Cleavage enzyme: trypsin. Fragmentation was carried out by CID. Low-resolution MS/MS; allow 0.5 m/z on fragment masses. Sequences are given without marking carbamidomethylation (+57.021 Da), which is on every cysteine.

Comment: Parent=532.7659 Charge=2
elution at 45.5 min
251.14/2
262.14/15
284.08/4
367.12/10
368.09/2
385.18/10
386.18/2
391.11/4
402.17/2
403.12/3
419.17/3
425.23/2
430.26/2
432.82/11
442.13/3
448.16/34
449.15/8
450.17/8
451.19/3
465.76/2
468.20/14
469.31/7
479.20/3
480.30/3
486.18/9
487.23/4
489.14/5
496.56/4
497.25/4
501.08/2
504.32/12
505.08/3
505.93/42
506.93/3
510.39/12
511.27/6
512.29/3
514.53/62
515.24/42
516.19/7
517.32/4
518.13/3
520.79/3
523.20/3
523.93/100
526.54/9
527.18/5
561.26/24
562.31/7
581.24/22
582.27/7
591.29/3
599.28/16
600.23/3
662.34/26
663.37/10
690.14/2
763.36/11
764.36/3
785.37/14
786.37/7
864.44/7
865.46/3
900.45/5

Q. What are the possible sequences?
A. EATTTLWDK (prob. 99%)

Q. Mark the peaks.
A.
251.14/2 n/a
262.14/15 y2
284.08/4 b3-H2O
367.12/10 n/a
368.09/2 n/a
385.18/10 b4-H2O
386.18/2 b4-H2O iso1
391.11/4 n/a
402.17/2 n/a
403.12/3 b4
419.17/3 n/a
425.23/2 n/a
430.26/2 y3-H2O
432.82/11 y7^2+
442.13/3 n/a
448.16/34 y3
449.15/8 y3 iso1
450.17/8 n/a
451.19/3 n/a
465.76/2 n/a
468.20/14 y8^2+
469.31/7 n/a
479.20/3 n/a
480.30/3 n/a
486.18/9 b5-H2O
487.23/4 n/a
489.14/5 n/a
496.56/4 n/a
497.25/4 n/a
501.08/2 n/a
504.32/12 b5
505.08/3 n/a
505.93/42 n/a
506.93/3 n/a
510.39/12 n/a
511.27/6 n/a
512.29/3 n/a
514.53/62 n/a
515.24/42 n/a
516.19/7 n/a
517.32/4 n/a
518.13/3 n/a
520.79/3 n/a
523.20/3 n/a
523.93/100 parent-H2O^2+
526.54/9 n/a
527.18/5 n/a
561.26/24 y4
562.31/7 y4 iso1
581.24/22 n/a
582.27/7 n/a
591.29/3 n/a
599.28/16 b6-H2O
600.23/3 b6-H2O iso1
662.34/26 y5
663.37/10 y5 iso1
690.14/2 n/a
763.36/11 y6
764.36/3 y6 iso1
785.37/14 b7-H2O
786.37/7 b7-H2O iso1
864.44/7 y7
865.46/3 y7 iso1
900.45/5 b8-H2O